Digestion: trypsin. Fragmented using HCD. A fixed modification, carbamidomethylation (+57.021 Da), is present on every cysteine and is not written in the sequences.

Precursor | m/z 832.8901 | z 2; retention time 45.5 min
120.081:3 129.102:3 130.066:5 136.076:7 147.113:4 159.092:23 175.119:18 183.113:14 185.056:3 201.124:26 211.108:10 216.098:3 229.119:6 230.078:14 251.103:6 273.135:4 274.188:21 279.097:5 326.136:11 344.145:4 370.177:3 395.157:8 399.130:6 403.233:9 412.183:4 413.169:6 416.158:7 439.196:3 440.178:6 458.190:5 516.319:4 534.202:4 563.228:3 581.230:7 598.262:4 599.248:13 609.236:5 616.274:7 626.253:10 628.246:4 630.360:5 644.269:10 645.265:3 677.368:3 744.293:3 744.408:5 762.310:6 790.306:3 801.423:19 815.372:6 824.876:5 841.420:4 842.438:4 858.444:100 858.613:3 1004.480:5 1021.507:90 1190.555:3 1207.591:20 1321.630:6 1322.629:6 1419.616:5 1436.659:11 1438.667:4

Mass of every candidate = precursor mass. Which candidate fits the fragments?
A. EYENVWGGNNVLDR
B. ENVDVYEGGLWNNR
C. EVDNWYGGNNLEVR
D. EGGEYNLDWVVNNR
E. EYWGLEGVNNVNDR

EVDNWYGGNNLEVR (C).

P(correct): 0.99
Fragment ions:
ion	m/z
y1	175.119
y2	274.188
y3	403.233
y4	516.319
y5	630.360
y6	744.408
y7	801.423
y8	858.444
y9	1021.507
y10	1207.591
y11	1321.630
y12	1436.659
b2	229.119
b3	344.145
b4	458.190
b5	644.269
y8-NH3	841.420
y9-NH3	1004.480
y10-NH3	1190.555
b2-H2O	211.108
b3-H2O	326.136
b4-H2O	440.178
b5-H2O	626.253
b6-NH3	790.306
a2	201.124
a5	616.274
int DN	230.078
int DNW	416.158
imm. Y	136.076
imm. W	159.092
y11+i	1322.629